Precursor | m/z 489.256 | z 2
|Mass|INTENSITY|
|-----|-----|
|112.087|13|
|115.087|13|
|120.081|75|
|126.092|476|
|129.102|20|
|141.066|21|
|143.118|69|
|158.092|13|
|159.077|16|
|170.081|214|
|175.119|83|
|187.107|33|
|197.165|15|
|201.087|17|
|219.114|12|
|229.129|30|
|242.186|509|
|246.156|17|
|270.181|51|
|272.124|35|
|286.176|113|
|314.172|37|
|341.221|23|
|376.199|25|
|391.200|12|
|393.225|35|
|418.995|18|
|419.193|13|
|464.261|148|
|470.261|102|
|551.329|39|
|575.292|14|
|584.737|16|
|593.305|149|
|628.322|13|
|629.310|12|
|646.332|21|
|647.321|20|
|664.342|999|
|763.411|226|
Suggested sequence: K(mal)VAEAFAR
How sure: confident, 99%
Close rivals: none
Molecular formula: C43H68N12O14; Theoretical neutral mass: 976.4978 Da; Explained intensity: 57%; Bonds covered: 7 of 7; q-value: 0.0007
Fragment assignments: 664.342 [y6], 763.411 [y7], 593.305 [y5], 464.261 [y4], 286.176 [a2], 175.119 [y1], 120.081 [immonium F], 314.172 [b2], 393.225 [y3], 272.124 [int AEA], 187.107 [a1], 229.129 [y2-NH3], 376.199 [y3-NH3], 646.332 [y6-H2O], 647.321 [y6-NH3], 246.156 [y2], 201.087 [int AE], 575.292 [y5-H2O], 158.092 [y1-NH3], 419.193 [int AEAF], 112.087 [immonium R-NH3], 219.114 [int AF]

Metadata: The biological material was derived from Mus musculus. Recorded for this sample: material: liver; genotype: Acsf3 knockdown (sh-Acsf3); time: 21 hour; extract: anti-malonyl-lysine antibody enrichment; spike-in: heavy SILAC liver reference mix. The proteins were cleaved with trypsin. These are HCD spectra acquired on Orbitrap Exploris 480.